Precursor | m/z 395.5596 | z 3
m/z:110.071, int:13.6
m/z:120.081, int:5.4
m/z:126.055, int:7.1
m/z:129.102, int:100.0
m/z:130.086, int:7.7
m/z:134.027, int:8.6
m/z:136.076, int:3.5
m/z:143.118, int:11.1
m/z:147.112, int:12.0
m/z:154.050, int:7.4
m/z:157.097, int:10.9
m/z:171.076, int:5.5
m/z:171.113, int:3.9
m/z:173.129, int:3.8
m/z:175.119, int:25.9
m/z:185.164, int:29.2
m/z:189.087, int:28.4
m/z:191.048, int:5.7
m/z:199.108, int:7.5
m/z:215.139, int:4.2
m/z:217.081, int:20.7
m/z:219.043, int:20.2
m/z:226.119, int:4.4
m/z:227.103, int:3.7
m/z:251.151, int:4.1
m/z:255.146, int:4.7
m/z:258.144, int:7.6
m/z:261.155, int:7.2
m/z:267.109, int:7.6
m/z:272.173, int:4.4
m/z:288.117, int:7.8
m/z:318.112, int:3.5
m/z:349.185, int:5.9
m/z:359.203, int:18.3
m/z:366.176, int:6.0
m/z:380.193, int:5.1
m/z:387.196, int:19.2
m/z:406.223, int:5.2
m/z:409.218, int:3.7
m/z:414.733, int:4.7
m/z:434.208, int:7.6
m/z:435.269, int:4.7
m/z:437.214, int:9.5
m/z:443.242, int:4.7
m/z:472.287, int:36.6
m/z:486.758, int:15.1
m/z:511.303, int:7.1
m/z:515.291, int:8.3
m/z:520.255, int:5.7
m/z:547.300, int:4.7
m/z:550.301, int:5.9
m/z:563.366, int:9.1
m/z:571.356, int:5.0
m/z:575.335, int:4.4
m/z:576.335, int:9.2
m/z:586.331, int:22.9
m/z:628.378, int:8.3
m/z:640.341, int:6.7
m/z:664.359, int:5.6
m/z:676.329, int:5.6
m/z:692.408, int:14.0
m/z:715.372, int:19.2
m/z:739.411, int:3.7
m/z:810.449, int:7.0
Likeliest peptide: LVSGLEAKPDR (very high)
Modifications: none
Formula: C51H89N15O17
Precursor error: +0.7 ppm
Intensity explained: 25%
Cleavages seen: 8 of 10
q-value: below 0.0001
Precursor neutral mass: 1183.657 Da
Order not fixed by the main ion series: L1-V2, P9-D10
Fragment annotation:
m/z:110.071, int:13.6, ion:none
m/z:120.081, int:5.4, ion:none
m/z:126.055, int:7.1, ion:none
m/z:129.102, int:100.0, ion:none
m/z:130.086, int:7.7, ion:none
m/z:134.027, int:8.6, ion:none
m/z:136.076, int:3.5, ion:none
m/z:143.118, int:11.1, ion:none
m/z:147.112, int:12.0, ion:none
m/z:154.050, int:7.4, ion:none
m/z:157.097, int:10.9, ion:none
m/z:171.076, int:5.5, ion:none
m/z:171.113, int:3.9, ion:none
m/z:173.129, int:3.8, ion:none
m/z:175.119, int:25.9, ion:y1
m/z:185.164, int:29.2, ion:a2
m/z:189.087, int:28.4, ion:none
m/z:191.048, int:5.7, ion:none
m/z:199.108, int:7.5, ion:none
m/z:215.139, int:4.2, ion:none
m/z:217.081, int:20.7, ion:none
m/z:219.043, int:20.2, ion:none
m/z:226.119, int:4.4, ion:none
m/z:227.103, int:3.7, ion:none
m/z:251.151, int:4.1, ion:none
m/z:255.146, int:4.7, ion:none
m/z:258.144, int:7.6, ion:internal SGL
m/z:261.155, int:7.2, ion:none
m/z:267.109, int:7.6, ion:none
m/z:272.173, int:4.4, ion:none
m/z:288.117, int:7.8, ion:none
m/z:318.112, int:3.5, ion:none
m/z:349.185, int:5.9, ion:y6-H2O(2+)
m/z:359.203, int:18.3, ion:none
m/z:366.176, int:6.0, ion:none
m/z:380.193, int:5.1, ion:none
m/z:387.196, int:19.2, ion:y3
m/z:406.223, int:5.2, ion:y7-NH3(2+)
m/z:409.218, int:3.7, ion:none
m/z:414.733, int:4.7, ion:y7(2+)
m/z:434.208, int:7.6, ion:none
m/z:435.269, int:4.7, ion:none
m/z:437.214, int:9.5, ion:none
m/z:443.242, int:4.7, ion:y8(2+)
m/z:472.287, int:36.6, ion:none
m/z:486.758, int:15.1, ion:y9(2+)
m/z:511.303, int:7.1, ion:none
m/z:515.291, int:8.3, ion:y4
m/z:520.255, int:5.7, ion:none
m/z:547.300, int:4.7, ion:none
m/z:550.301, int:5.9, ion:none
m/z:563.366, int:9.1, ion:none
m/z:571.356, int:5.0, ion:none
m/z:575.335, int:4.4, ion:none
m/z:576.335, int:9.2, ion:none
m/z:586.331, int:22.9, ion:y5
m/z:628.378, int:8.3, ion:none
m/z:640.341, int:6.7, ion:none
m/z:664.359, int:5.6, ion:none
m/z:676.329, int:5.6, ion:none
m/z:692.408, int:14.0, ion:none
m/z:715.372, int:19.2, ion:y6
m/z:739.411, int:3.7, ion:none
m/z:810.449, int:7.0, ion:y7-H2O

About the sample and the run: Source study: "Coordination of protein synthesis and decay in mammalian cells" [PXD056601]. Sample organism: Mus musculus. The sample was digested using trypsin. Instrument and fragmentation method: Orbitrap Exploris 480, HCD.